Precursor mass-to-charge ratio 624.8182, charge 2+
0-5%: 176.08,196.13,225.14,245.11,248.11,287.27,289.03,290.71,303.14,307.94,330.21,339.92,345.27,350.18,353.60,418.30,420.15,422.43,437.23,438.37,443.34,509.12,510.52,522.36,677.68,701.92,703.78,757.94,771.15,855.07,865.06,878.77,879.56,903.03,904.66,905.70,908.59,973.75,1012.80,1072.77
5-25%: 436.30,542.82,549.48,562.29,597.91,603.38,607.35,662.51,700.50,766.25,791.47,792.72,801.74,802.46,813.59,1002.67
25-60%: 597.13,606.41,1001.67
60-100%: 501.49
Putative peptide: GW[Trp->Kynurenin]PLELLC[Carbamidomethyl]EK
Match probability: 60%
Other candidates: GW[Trp->Kynurenin]PLELIC[Carbamidomethyl]EK (30%)
Fragment matches (first sequence):
* 501.49 = y(8)^2
* 1001.67 = y(8)
* 813.59 = b(7)
* 1002.67 = y(8) iso1
* 436.30 = y(3)
* 662.51 = y(5)
* 700.50 = b(6)
* 791.47 = y(6)
* 549.48 = y(4)
* 248.11 = b(2)
* 418.30 = y(3)-H2O
* 904.66 = y(7)

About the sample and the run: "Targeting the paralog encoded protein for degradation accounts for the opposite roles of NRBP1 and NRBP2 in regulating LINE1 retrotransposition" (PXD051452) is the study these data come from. In terms of species, the sample is from Homo sapiens. Sample conditions: strain: MCF-7; material: cells; extract: immunoprecipitate, in-gel trypsin digest. Digested with trypsin. Fragment tolerance: 0.5 m/z.